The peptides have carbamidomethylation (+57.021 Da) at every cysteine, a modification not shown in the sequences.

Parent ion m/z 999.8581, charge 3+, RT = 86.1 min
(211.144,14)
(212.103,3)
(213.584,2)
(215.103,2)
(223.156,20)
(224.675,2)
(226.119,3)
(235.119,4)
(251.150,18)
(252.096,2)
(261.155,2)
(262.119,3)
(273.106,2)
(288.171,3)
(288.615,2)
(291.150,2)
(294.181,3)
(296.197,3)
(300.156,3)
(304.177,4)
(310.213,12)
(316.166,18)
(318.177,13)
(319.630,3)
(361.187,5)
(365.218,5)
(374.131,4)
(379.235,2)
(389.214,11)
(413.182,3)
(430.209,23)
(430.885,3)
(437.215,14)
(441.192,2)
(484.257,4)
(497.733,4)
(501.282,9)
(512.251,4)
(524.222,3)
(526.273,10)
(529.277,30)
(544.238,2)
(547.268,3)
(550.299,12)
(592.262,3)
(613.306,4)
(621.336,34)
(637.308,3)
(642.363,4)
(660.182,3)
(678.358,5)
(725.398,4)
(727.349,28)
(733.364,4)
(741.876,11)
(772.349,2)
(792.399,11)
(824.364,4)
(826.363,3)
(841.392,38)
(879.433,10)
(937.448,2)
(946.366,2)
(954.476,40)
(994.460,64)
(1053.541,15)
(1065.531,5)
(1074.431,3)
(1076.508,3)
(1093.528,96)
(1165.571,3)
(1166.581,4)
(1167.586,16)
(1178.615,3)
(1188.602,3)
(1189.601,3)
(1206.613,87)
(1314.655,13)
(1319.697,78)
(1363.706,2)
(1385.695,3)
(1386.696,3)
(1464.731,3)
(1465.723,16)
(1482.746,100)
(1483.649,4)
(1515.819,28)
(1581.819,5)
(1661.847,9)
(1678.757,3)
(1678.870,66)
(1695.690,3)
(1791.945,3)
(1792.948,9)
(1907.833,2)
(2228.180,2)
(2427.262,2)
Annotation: 261.155 = y2 +NK, 318.177 = y3 +G, 389.214 = y4 +A, 526.273 = y5 +H, 613.306 = y6 +S, 727.349 = y8 +GG, 841.392 = y9 +N, 954.476 = y10 +I, 1053.541 = y11 +V, 1167.586 = y12 +N, 1314.655 = y13 +F, 1385.695 = y14 +A, 1482.746 = y15 +P, 741.876 = y15++, 1581.819 = y16 +V, 1678.870 = y17 +P, 1791.945 = y18 +L, 251.150 = b2 +HI, 437.215 = b4 +AD, 550.299 = b5 +L, 621.336 = b6 +A, 678.358 = b7 +G, 792.399 = b8 +N, 879.433 = b9 +S, 994.460 = b10 +N(deam), 497.733 = b10++, 1093.528 = b11 +V, 547.268 = b11++, 1206.613 = b12 +I, 1319.697 = b13 +L, 1515.819 = b15 +PV, 824.364 = y9-NH3, 937.448 = y10-NH3, 1464.731 = y15-H2O, 1465.723 = y15-NH3, 733.364 = y15-NH3++, 1661.847 = y17-NH3, 304.177 = b3-H2O, 1076.508 = b11-NH3, 1188.602 = b12-H2O, 223.156 = a2, 1065.531 = a11, 1178.615 = a12, 211.144 = LP internal, 215.103 = N(deam)V internal, 262.119 = FN internal, 294.181 = PVP internal, 300.156 = IAD internal, 310.213 = LPV internal, 316.166 = PAF internal, 361.187 = FNV internal, 365.218 = PVPA internal, 374.131 = GNSN(deam) internal, 430.209 = PAFN internal, 529.277 = PAFNV internal, 642.363 = PAFNVI internal, 1189.601 = b12-H2O iso1, 1386.696 = y14 iso1
Possible sequences:
1) HIADLAGNSN(deam)VILPVPAFNVINGGSHAGNK | secure, 99%
Calculated monoisotopic mass: 2996.5468 Da
Precursor mass error: +1.9 ppm
Bonds covered: 25 of 29
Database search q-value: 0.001
Residues whose order the peaks leave open: H1-I2, A3-D4, N29-K30

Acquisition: Peptides were produced with trypsin as the protease. Measured on Q Exactive.